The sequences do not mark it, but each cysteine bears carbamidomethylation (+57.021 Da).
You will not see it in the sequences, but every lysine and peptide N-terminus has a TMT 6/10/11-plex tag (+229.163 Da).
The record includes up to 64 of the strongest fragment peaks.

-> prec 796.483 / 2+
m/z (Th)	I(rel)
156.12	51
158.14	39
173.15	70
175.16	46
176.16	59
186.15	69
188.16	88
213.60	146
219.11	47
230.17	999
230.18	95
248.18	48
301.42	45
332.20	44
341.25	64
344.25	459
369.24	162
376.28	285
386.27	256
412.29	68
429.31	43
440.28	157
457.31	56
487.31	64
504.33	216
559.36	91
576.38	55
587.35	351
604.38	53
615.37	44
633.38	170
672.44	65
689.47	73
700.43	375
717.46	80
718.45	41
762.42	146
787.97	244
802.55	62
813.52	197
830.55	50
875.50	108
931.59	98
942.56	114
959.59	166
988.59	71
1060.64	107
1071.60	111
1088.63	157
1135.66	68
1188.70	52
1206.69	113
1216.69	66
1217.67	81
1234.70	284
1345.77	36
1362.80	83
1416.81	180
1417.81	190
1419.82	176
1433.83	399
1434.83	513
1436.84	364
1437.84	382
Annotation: 230.17 (cleaved tag); 332.20 (int AFL); 376.28 (y1); 386.27 (b1); 429.31 (a2); 440.28 (b2-NH3); 457.31 (b2); 487.31 (y2-NH3); 504.33 (y2); 576.38 (a3); 587.35 (b3-NH3); 604.38 (b3); 615.37 (y3-H2O); 633.38 (y3); 689.47 (a4); 700.43 (b4-NH3); 717.46 (b4); 762.42 (y4); 787.97 (precursor-NH3++); 802.55 (a5); 813.52 (b5-NH3); 830.55 (b5); 875.50 (y5); 931.59 (a6); 942.56 (b6-NH3); 959.59 (b6); 988.59 (y6); 1060.64 (a7); 1071.60 (b7-NH3); 1088.63 (b7); 1135.66 (y7); 1188.70 (a8); 1206.69 (y8); 1216.69 (b8)
What it could be:
1) RAFLIEEQK [99%]
Modifications: only the fixed ones
Measured neutral mass: 1590.951 Da

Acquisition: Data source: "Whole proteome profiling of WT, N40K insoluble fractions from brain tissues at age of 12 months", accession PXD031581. Taxon: Mus musculus. Sample details: run type: fraction series; material: hippocampus; time: 12 months of age; extract: RIPA-insoluble fraction (8 M urea, 2% SDS); tmt mix: wild type and N40K transgenic; fraction: 15. The proteins underwent trypsin digestion. Fragmentation was carried out by HCD, with Q Exactive HF as the instrument.